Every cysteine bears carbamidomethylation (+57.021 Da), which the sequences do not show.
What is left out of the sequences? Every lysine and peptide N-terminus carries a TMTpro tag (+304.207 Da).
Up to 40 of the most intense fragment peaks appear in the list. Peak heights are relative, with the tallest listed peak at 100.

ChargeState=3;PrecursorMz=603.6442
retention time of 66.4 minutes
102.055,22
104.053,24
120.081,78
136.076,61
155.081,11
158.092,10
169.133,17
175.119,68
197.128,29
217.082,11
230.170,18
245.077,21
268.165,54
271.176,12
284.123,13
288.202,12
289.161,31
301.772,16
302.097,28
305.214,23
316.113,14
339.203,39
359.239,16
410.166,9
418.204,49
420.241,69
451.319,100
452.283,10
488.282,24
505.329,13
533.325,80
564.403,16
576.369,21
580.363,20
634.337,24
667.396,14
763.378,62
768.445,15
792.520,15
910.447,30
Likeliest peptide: DVDEFMTSEK
How sure: 99%
Other contenders: none
Mods: only the fixed ones
Monoisotopic mass: 1807.9159 Da
Error: -2.8 ppm
Cleavages seen: 8 of 9
Measured neutral mass: 1807.911 Da
Stretches of unproven order: V2-D3
Peaks accounted for: 451.319 = y1; 580.363 = y2; 667.396 = y3; 768.445 = y4; 420.241 = b1; 634.337 = b3; 763.378 = b4; 910.447 = b5; 102.055 = imm. E; 104.053 = imm. M; 120.081 = imm. F; 305.214 = cleaved tag

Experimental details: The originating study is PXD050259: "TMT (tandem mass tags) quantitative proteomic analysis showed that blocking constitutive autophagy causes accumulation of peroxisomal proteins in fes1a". Organism: Arabidopsis thaliana. The sample: material: seedlings; medium: MS solid medium. Proteolysis was carried out with trypsin. The peptide ions were fragmented by HCD; the mass spectrometer was Q Exactive HF.